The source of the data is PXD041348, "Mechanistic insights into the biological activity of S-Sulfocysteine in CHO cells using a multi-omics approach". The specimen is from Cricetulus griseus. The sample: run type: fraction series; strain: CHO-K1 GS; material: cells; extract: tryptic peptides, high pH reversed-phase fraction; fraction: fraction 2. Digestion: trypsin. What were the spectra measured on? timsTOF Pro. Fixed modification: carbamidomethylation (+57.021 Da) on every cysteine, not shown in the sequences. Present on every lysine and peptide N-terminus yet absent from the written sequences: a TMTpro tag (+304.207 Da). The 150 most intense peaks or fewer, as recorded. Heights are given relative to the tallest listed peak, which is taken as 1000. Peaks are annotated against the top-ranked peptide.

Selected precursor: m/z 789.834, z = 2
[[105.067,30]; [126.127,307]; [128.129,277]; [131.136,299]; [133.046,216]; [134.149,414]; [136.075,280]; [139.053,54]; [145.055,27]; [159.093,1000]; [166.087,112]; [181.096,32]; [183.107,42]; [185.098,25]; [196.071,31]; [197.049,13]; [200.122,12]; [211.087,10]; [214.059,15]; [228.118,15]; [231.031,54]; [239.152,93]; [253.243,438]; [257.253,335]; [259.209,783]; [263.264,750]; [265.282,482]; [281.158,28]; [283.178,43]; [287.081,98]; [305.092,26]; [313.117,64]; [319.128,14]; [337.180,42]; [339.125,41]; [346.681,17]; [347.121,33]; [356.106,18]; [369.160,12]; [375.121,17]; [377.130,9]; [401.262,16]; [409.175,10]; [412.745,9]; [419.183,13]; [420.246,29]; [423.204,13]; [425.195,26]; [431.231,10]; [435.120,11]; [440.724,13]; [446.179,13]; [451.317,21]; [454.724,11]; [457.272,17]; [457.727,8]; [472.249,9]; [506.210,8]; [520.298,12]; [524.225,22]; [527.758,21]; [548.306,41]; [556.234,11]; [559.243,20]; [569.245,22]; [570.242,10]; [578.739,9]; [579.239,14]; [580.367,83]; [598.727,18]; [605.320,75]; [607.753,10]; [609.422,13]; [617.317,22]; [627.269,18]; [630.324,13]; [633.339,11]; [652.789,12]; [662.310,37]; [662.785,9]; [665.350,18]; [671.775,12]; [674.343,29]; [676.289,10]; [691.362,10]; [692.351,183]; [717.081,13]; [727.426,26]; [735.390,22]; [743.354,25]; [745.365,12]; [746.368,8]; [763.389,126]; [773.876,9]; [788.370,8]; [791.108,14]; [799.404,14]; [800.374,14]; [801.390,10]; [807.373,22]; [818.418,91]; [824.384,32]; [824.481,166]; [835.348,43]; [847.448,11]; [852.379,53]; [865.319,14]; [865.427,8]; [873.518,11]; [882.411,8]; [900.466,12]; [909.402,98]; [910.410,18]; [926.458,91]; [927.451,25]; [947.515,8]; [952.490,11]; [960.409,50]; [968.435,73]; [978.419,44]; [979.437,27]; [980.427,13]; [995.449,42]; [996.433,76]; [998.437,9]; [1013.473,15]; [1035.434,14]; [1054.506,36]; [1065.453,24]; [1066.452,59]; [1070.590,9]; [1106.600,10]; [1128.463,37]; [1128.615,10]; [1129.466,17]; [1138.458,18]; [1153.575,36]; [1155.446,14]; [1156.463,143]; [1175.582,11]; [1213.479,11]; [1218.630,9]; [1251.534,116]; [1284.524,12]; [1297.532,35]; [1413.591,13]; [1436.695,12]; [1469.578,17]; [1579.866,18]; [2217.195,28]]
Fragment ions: 126.127 -> reporter ion, 128.129 -> reporter ion, 131.136 -> reporter ion, 134.149 -> reporter ion, 159.093 -> Imm-W, 166.087 -> y1, 287.081 -> internal-GSC-18, 305.092 -> internal-GSC, 420.246 -> b1, 423.204 -> y3, 520.298 -> a2, 548.306 -> b2, 605.320 -> b3, 674.343 -> b4-18, 692.351 -> b4, 824.384 -> a5, 835.348 -> b5-17, 852.379 -> b5, 909.402 -> b6, 910.410 -> b6 iso1, 968.435 -> a7, 978.419 -> b7-18, 996.433 -> b7, 1128.463 -> a8, 1129.466 -> a8 iso1, 1138.458 -> b8-18, 1156.463 -> b8, 1413.591 -> b10
Hits:
1. DQGSCGSCWAF: near certain, 99%
Modifications: only the fixed ones
Elemental formula: C60[13C]7H96N16[15N]2O22S2
Backbone bonds with an ion: 9 of 10
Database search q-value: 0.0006
Protein match: Cathepsin B (Ctsb, G3H0L9)
Position in protein: 101-111
Taxon: Cricetulus griseus
Observed mass: 1577.653 Da
Specificity: one end was not made by the enzyme
Stretches of unproven order: W9-A10